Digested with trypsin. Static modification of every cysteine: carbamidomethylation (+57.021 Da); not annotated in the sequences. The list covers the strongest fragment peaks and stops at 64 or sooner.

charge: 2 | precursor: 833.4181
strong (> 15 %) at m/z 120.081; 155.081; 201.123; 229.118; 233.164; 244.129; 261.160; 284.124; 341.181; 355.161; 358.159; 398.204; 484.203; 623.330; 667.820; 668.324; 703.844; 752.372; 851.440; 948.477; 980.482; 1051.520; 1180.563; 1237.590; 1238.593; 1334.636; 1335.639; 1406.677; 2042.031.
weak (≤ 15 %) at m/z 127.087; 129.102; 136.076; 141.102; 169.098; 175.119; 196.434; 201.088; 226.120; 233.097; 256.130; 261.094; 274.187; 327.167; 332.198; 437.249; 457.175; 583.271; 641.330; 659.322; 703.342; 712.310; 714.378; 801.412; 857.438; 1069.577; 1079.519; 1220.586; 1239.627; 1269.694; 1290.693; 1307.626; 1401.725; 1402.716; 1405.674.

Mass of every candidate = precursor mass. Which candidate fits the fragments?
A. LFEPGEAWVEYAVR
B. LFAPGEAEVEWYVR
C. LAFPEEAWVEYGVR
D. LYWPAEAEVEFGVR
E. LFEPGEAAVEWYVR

B - LFAPGEAEVEWYVR. The counts of b and y ions that match are 5 for A, 16 for B, 7 for C, 3 for D and 9 for E.

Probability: 99%
Peak identities: 1335.639 y11+i | 261.160 b2 | 1334.636 y11 | 233.164 a2 | 1051.520 y8 | 1238.593 y10+i | 851.440 y6 | 752.372 y5 | 1237.590 y10 | 284.124 internal PGE | 667.820 y11^2 | 980.482 y7 | 623.330 y4 | 355.161 internal APGE | 201.123 internal EV-CO | 120.081 immonium F | 155.081 internal PG | 229.118 internal EV | 484.203 internal PGEAE | 358.159 internal EVE | 1180.563 y9 | 175.119 y1 | 437.249 y3 | 332.198 b3 | 141.102 internal AP-CO | 583.271 internal PGEAEV | 127.087 internal PG-CO | 226.120 internal APG | 169.098 internal AP | 274.187 y2 | 136.076 immonium Y | 201.088 internal EA | 1405.674 y12 | 703.342 y12^2